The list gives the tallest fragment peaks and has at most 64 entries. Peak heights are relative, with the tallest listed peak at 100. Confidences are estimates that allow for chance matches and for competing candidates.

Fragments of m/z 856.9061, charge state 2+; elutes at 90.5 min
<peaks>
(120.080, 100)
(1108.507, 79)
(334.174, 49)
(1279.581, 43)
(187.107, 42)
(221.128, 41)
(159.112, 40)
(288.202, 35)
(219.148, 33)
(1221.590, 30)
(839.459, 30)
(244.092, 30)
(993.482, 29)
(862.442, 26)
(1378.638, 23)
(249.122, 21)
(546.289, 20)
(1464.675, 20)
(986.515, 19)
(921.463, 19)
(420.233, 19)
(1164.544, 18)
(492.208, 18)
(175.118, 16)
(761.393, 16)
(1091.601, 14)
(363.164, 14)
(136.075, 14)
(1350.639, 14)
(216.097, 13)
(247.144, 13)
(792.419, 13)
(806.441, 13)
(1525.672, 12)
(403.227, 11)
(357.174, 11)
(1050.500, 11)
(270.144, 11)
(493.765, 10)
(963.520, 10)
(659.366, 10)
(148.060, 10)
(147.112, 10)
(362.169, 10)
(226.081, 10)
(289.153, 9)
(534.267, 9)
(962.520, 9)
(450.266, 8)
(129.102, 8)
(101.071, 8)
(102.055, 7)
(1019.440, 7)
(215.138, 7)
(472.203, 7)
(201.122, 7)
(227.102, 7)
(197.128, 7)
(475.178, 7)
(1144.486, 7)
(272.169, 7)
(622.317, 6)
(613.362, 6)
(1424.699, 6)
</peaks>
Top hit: TFNEIDMTNLMDLR
Confidence: near certain
PTMs: none
Molecular formula: C72H117N19O25S2
Share of listed intensity explained: 47%
Precursor neutral mass: 1711.798 Da
Order taken from the database: T1-F2, N9-L10
Peak identities: immonium E at 102.055 | immonium F at 120.080 | y1 at 175.118 | int(TN) at 216.097 | a2 at 221.128 | int(NE-H2O) at 226.081 | int(NE) at 244.092 | b2 at 249.122 | y2 at 288.202 | int(NEI) at 357.174 | b3 at 363.164 | y3 at 403.227 | int(NEID) at 472.203 | b4-NH3 at 475.178 | b4 at 492.208 | y4 at 534.267 | y6 at 761.393 | y7 at 862.442 | y8 at 993.482 | y9 at 1108.507 | y10 at 1221.590 | y11 at 1350.639 | y12 at 1464.675

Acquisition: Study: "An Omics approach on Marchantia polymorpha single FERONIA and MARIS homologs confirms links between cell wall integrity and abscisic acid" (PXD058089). Species of origin: Marchantia polymorpha. Sample details: run type: fraction series; material: thallus with rhizoids; pooled conditions: Tak-1, Tak-2, Mpfer-1, Mpmri-1; extract: strong cation exchange fractionation; fraction: SCX fraction 7. The proteins underwent trypsin digestion. Fragmentation was carried out by HCD, with Q Exactive Plus as the instrument.